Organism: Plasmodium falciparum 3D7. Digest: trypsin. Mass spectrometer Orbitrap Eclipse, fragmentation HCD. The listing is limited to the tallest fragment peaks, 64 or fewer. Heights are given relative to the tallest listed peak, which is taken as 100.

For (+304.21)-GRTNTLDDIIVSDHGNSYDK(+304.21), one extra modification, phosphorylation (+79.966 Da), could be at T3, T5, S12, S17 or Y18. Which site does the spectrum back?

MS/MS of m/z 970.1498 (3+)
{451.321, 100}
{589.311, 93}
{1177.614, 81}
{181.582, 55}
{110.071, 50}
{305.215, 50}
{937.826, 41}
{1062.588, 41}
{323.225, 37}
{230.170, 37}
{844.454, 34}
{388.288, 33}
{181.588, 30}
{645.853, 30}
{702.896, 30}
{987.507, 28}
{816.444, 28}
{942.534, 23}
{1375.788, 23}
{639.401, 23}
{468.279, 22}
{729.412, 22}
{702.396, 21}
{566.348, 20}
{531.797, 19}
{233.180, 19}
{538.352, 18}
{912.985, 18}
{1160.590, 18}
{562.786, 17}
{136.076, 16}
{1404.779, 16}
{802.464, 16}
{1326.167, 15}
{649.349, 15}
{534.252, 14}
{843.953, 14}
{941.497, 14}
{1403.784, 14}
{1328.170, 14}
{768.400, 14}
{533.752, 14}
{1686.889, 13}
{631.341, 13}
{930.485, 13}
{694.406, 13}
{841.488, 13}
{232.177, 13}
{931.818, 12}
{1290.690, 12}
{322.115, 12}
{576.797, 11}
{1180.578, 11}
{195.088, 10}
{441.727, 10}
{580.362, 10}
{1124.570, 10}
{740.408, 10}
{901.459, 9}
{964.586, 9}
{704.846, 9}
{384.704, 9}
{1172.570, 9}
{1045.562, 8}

S12 accounts for y7^2 at 562.786, y4 at 816.444 and y6 at 987.507, which S17 cannot do. With the modification on S12 there is a fit to y3 at 729.412, y4 at 816.444 and y6 at 987.507; with it on Y18 there is not. b8^2 at 589.311, b7 at 1062.588 and b8 at 1177.614: consistent with S12, not with T5. Localized to S12: (+304.21)-GRTNTLDDIIVS(+79.97)DHGNSYDK(+304.21).

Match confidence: 99%
Labelled peaks:
| m/z | ion |
|---|---|
| 110.071 | imm H |
| 136.076 | imm Y |
| 195.088 | internal-HG |
| 305.215 | whole tag |
| 451.321 | y1 |
| 531.797 | b7^2 |
| 562.786 | y7^2 |
| 566.348 | y2 |
| 589.311 | b8^2 |
| 645.853 | b9^2 |
| 702.396 | b10^2 |
| 702.896 | b10^2 13C |
| 729.412 | y3 |
| 816.444 | y4 |
| 843.953 | b13-98^2 |
| 930.485 | y5 |
| 987.507 | y6 |
| 1045.562 | b7-17 |
| 1062.588 | b7 |
| 1124.570 | y7 |
| 1160.590 | b8-17 |
| 1177.614 | b8 |
| 1180.578 | b19-98^2 |
| 1290.690 | b9 |
| 1375.788 | a10 |
| 1403.784 | b10 |
| 1404.779 | b10 13C |
| 1686.889 | b13-98 |